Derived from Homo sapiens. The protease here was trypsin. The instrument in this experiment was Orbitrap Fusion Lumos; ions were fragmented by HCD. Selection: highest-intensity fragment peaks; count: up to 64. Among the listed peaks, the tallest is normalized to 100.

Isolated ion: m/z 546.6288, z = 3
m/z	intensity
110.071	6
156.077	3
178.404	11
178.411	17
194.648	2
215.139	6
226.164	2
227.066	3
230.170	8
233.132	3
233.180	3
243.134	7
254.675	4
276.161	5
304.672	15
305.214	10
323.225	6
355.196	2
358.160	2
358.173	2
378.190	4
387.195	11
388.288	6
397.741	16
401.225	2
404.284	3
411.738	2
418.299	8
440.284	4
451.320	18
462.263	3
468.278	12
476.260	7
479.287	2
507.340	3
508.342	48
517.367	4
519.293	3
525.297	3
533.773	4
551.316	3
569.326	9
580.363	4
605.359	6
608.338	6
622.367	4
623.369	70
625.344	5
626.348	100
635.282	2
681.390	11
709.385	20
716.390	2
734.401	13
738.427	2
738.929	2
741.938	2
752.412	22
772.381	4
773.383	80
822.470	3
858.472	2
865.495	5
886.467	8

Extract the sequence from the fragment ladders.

The 3+ precursor at m/z 546.6288 corresponds to a neutral mass of 1636.865 Da.

y series, read from the C-terminus, beginning at water plus a proton (19.018):
y1 451.320: +432.302 = K(+304.21)
y2 508.342: +57.022 = G
y3 623.369: +115.027 = D
y4 752.412: +129.043 = E
y5 865.495: +113.083 = L/I
The last y ion falls 772.38 short of MH+, which corresponds to a gap, left open

The b ladder begins at 1.007 (a proton) and is read from the N-terminus:
b1 468.278: +467.271 = Y with the terminal +304.21
b2 569.326: +101.048 = T
b3 626.348: +57.022 = G
b4 773.383: +147.035 = M(+15.99)
b5 886.467: +113.084 = L/I

[+304.2071]-YTGM[+15.9949]LEDGK[+304.2071] is the matched peptide, and its calculated mass is 1636.863 Da. The masses do not tell L from I, so that choice is not read from the ladders.

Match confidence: 99%
Peak labels:
mz,ion
451.320,y1
226.164,y1²⁺
508.342,y2
254.675,y2²⁺
623.369,y3
752.412,y4
865.495,y5
468.278,b1
569.326,b2
626.348,b3
773.383,b4
886.467,b5
605.359,y3-H2O
734.401,y4-H2O
551.316,b2-H2O
608.338,b3-H2O
709.385,b4-CH4SO
822.470,b5-CH4SO
440.284,a1
858.472,a5
525.297,p-CH4SO³⁺
215.139,LE-CO internal
243.134,LE internal
358.160,LED internal
305.214,intact tag